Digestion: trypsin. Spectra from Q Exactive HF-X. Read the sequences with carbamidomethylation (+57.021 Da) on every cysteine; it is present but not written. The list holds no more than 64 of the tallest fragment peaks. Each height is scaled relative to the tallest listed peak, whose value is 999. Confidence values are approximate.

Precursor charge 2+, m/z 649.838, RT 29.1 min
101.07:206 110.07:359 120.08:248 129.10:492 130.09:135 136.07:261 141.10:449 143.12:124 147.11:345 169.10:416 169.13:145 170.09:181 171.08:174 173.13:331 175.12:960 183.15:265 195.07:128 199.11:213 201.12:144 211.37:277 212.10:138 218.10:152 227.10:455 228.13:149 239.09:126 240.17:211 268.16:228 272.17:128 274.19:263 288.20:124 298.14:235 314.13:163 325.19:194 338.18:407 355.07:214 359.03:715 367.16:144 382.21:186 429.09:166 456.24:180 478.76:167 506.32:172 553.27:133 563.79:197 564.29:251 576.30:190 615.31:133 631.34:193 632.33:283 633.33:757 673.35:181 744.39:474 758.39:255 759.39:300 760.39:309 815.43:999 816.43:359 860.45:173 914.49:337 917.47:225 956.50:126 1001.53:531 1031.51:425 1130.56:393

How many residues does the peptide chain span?
A total of 12 residues.

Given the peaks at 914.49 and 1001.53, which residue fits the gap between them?
A gap of 87.04 fits serine (S), residue mass 87.03.

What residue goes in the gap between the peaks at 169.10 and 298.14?
Here the gap is 129.04, a match for glutamate (E) with its residue mass of 129.04.

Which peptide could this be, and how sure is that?
APESVAAQQLER
Conf.: 99%

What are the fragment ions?
101.07: Q immonium; 141.10: a2; 169.10: b2; 175.12: y1; 298.14: b3; 314.13: internal PES; 367.16: b4-18; 673.35: y5; 744.39: y6; 815.43: y7; 914.49: y8; 1001.53: y9; 1130.56: y10

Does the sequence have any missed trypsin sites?
No, none.